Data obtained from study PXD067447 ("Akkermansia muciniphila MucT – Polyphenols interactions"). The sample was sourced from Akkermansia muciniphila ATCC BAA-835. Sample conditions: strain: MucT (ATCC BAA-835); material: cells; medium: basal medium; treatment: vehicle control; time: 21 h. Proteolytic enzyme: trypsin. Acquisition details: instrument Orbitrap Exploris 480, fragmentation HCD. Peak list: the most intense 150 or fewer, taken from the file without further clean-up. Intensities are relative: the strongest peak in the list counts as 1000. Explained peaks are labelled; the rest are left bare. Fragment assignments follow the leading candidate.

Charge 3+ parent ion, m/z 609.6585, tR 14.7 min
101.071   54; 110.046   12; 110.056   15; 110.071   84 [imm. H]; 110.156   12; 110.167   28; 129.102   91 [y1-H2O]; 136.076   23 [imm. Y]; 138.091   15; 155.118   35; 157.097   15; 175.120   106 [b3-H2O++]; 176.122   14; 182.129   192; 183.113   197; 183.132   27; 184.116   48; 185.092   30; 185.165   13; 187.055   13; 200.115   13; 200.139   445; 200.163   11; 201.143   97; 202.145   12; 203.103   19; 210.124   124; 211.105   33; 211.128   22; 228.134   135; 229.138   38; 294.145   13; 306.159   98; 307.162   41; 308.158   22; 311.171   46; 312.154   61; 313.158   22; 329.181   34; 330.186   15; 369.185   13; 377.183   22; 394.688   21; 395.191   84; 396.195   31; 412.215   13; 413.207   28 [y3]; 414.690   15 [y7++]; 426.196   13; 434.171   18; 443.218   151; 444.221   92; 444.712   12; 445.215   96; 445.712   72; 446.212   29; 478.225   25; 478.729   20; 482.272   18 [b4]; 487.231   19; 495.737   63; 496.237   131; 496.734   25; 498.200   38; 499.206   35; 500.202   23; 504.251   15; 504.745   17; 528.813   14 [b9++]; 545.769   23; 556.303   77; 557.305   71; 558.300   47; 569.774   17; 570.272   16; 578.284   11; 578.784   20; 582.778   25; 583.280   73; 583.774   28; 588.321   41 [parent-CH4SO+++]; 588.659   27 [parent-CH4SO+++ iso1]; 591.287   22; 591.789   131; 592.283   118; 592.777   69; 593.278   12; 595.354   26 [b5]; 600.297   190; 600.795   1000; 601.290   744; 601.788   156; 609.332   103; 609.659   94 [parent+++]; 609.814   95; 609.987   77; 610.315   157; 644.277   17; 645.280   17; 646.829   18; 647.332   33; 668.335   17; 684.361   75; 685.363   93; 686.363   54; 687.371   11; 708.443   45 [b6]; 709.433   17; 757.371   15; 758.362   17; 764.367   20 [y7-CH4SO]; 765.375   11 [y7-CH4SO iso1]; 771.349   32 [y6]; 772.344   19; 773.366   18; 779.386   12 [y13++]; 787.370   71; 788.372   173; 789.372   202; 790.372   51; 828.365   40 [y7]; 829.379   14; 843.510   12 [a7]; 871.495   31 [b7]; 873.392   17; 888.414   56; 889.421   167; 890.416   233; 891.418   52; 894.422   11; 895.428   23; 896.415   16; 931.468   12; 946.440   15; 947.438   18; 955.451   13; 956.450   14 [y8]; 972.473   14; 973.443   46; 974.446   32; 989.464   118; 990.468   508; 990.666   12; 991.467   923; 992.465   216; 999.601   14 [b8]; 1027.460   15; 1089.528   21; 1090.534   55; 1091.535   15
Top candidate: LRPDLIYKGPM[+15.9949]NHEK [fairly confident]
PTMs: oxidation on M11
Chemical formula: C81H131N23O23S
Monoisotopic mass: 1825.9509 Da
Mass error: +1.5 ppm
Bond coverage: 8 of 14
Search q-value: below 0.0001
Source protein: Beta-hexosaminidase Amuc_2136 (Amuc_2136, B2UPR7)
Position in protein: 351-365
Looks chimeric with: QVTTCQLHMR, 2+, precursor 608.80. Ions: b2 = 228.134 | y2 = 306.159 | b3 = 329.181 | y3 = 443.218 | y4 = 556.303 | y5 = 684.361 | y6 = 787.370 | y7 = 888.414 | y8 = 989.464